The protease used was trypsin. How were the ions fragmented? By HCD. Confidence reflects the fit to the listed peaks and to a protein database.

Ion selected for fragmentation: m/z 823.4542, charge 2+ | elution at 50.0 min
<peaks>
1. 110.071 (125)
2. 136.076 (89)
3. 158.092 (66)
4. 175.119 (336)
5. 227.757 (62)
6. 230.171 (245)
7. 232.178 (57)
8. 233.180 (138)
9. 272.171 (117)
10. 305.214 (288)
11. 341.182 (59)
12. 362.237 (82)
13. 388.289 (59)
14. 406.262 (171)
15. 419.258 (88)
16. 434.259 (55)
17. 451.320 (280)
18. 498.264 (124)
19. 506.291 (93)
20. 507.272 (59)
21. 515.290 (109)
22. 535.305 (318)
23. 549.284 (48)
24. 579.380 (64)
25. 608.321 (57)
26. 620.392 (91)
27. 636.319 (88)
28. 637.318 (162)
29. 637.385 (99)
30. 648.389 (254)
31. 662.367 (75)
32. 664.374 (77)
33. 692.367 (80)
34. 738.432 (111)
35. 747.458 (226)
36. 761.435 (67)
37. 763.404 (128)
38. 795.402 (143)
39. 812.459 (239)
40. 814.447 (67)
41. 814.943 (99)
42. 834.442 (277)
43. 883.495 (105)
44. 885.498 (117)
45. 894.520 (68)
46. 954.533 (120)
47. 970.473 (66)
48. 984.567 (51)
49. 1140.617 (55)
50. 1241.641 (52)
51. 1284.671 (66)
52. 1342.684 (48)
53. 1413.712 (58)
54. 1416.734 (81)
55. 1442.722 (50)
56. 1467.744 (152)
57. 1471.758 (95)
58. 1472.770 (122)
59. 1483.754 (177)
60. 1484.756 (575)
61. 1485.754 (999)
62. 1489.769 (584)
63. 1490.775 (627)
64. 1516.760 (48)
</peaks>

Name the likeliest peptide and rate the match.
[TMTpro]-GGSWAAPSLPSGVR
ID confidence: very high

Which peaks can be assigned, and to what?
175.119 y1, 515.290 y5, 812.459 y8, 883.495 y9, 954.533 y10, 1140.617 y11, 1284.671 y13, 362.237 b1, 419.258 b2, 506.291 b3, 692.367 b4, 763.404 b5, 834.442 b6, 1471.758 b13, 158.092 y1-NH3, 498.264 y5-NH3, 664.374 a4, 814.447 parent-H2O++, 814.943 parent-NH3++, 341.182 PSGV internal, 305.214 tag ion, 1472.770 b13 isotope